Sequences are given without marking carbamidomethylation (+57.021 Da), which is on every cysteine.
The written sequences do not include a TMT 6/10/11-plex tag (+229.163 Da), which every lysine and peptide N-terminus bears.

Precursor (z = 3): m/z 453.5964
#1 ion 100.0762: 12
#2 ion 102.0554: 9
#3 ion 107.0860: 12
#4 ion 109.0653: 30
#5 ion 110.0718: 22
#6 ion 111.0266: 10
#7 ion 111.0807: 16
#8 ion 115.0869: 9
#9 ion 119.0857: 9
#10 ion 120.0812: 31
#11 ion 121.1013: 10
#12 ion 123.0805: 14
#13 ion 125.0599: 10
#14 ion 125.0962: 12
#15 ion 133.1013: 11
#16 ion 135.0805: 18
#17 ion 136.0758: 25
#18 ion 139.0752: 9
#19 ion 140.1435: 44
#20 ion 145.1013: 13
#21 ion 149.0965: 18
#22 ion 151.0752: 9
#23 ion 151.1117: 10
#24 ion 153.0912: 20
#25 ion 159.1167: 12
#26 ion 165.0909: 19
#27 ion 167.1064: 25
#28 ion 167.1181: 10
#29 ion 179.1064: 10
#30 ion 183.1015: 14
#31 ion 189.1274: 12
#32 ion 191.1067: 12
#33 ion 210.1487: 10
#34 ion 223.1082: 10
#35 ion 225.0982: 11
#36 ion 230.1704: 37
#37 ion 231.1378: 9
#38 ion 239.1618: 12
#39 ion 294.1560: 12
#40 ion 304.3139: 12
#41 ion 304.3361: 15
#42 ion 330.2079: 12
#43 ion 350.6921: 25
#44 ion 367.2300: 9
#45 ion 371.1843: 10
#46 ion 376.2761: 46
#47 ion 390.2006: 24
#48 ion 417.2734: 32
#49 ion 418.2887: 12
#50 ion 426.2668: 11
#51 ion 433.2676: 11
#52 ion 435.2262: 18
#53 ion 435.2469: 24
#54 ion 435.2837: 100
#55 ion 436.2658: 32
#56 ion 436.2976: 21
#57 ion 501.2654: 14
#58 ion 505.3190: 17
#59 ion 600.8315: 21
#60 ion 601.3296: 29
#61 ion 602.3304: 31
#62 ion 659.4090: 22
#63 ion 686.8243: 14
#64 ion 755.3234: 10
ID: no peptide assigned
Neutral mass: 1357.767 Da

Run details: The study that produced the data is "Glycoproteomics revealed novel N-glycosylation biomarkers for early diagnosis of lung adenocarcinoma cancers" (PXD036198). Species of origin: Homo sapiens. Recorded for this sample: material: blood plasma; extract: HILIC-enriched N-glycopeptides, deglycosylated with PNGase F; mixed groups: stage I lung adenocarcinoma and healthy controls. Proteolysis: trypsin. The fragmentation method was HCD, and the measurements were made on Q Exactive HF.